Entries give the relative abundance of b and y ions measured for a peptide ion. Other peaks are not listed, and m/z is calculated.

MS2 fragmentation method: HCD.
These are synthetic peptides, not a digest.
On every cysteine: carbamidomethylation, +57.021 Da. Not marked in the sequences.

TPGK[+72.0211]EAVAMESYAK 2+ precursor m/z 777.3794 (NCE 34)
147.113 32 y1
199.108 21 b2
218.150 44 y2
256.129 11 b3
381.213 25 y3
400.186 3 y7++
456.245 40 b4
468.245 49 y4
485.239 3 y9++
585.288 15 b5
597.288 24 y5
649.818 5 y11++
656.325 19 b6
726.856 77 y13++
728.328 35 y6
755.393 20 b7
799.365 79 y7
826.430 22 b8
898.434 45 y8
957.471 13 b9
969.471 82 y9
1086.514 7 b10
1098.514 100 y10
1173.546 7 b11
1298.630 17 y11
1355.651 59 y12
1407.646 5 b13
1452.704 5 y13

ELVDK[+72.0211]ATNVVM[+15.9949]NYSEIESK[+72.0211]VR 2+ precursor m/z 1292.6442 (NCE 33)
175.119 100 y1
243.134 63 b2
274.187 36 y2
561.336 62 y4
690.378 64 y5
932.505 41 y7
1019.537 95 y8
1182.600 53 y9
1296.643 61 y10
1443.678 54 y11
1542.747 53 y12
1856.906 36 y15

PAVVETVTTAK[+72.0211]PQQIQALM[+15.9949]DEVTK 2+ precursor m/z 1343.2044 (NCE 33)
147.113 23 y1
169.097 56 b2
268.166 100 b3
367.234 58 b4
496.277 79 b5
597.324 64 b6
696.393 24 b7
797.440 27 b8
851.418 26 y7
1050.514 31 y9
1516.768 52 y13